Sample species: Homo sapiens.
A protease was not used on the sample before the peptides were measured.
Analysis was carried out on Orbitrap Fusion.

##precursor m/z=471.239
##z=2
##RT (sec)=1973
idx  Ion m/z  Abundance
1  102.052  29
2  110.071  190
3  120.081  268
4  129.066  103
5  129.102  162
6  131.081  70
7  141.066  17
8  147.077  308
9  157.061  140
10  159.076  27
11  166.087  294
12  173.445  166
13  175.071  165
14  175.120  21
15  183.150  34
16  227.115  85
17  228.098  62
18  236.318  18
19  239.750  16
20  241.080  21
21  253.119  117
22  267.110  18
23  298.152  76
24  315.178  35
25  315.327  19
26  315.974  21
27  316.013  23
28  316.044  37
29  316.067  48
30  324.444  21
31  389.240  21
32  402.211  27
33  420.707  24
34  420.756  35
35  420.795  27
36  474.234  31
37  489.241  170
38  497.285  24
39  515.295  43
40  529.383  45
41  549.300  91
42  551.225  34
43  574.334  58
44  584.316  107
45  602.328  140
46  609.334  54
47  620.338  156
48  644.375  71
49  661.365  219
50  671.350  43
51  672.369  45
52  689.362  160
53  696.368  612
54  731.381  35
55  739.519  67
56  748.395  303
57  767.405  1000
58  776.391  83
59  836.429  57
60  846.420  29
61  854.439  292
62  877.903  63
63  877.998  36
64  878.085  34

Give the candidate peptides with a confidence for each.
SSASRLSSF (99%)

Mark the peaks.
166.09	y1
253.12	y2
609.33	y5
696.37	y6
767.41	y7
854.44	y8
175.07	b2
489.24	b5
602.33	b6
689.36	b7
776.39	b8
836.43	y8-H2O
157.06	b2-H2O
228.10	b3-H2O
584.32	b6-H2O
671.35	b7-H2O
147.08	a2
574.33	a6
661.37	a7
748.40	a8
131.08	int SA-CO
141.07	int SA-H2O
159.08	int SA
315.18	int ASR
402.21	int SASR
120.08	imm. F